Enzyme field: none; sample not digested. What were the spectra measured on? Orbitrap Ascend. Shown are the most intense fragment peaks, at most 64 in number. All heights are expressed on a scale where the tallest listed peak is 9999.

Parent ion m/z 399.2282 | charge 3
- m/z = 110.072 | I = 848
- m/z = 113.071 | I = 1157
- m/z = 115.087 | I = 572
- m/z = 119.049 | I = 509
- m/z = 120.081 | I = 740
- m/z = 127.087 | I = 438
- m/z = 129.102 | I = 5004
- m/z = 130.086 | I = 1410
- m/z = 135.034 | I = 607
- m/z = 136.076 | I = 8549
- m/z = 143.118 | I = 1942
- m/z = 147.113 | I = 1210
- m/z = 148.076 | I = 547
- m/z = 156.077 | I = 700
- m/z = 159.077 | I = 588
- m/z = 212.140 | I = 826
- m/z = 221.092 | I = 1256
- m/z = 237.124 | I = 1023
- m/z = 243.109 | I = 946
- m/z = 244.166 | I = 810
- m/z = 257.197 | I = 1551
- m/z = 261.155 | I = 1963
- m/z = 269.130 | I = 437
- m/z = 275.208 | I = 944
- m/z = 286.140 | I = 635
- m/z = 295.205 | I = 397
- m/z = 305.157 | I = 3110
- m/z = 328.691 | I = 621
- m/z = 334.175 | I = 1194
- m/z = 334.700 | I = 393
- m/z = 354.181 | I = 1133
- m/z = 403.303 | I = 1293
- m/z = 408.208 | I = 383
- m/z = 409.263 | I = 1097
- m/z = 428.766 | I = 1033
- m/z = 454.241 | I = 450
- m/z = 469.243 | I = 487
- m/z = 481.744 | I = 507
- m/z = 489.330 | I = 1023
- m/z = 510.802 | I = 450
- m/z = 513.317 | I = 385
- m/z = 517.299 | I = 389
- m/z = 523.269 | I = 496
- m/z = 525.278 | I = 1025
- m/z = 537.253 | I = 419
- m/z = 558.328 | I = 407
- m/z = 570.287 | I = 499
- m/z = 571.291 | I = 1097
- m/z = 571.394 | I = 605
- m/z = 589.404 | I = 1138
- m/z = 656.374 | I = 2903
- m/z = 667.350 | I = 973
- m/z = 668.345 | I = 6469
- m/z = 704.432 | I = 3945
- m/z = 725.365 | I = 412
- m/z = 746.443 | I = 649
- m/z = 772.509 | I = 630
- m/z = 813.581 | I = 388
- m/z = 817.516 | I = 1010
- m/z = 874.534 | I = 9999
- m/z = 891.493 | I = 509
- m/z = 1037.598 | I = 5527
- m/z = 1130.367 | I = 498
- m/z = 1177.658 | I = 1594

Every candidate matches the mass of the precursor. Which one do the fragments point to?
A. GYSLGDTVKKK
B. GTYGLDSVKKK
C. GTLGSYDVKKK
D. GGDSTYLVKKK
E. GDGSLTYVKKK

B.

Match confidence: 99%
Peaks accounted for: {"129.102": "y1-H2O", "130.086": "y1-NH3", "136.076": "imm(Y)", "147.113": "y1", "159.077": "b2", "221.092": "int. YG", "257.197": "y2-H2O", "275.208": "y2", "286.140": "int. GLD", "295.205": "y5^2+", "334.175": "int. YGL", "403.303": "y3", "409.263": "y7^2+", "428.766": "y8-H2O^2+", "571.394": "y5-H2O", "589.404": "y5", "704.432": "y6", "817.516": "y7", "874.534": "y8", "1037.598": "y9"}